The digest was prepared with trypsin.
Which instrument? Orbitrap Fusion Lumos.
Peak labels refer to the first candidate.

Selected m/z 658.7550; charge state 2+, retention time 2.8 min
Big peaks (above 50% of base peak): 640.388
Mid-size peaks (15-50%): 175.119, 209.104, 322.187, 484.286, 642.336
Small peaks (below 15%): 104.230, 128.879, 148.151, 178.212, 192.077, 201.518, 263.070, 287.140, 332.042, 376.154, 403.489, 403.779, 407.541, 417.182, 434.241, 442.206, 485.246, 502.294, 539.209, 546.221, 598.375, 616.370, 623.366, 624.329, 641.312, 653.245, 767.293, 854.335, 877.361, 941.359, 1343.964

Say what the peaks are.
175.119 -> y1 | 539.209 -> y4 | 653.245 -> y5 | 767.293 -> y6 | 941.359 -> y8 | 376.154 -> b3 | 877.361 -> y8-CH4SO

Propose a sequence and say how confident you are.
1) IDM[Oxidation]SSNNGC[Carbamidomethyl]M[Oxidation]R: 0.99

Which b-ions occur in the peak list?
b3.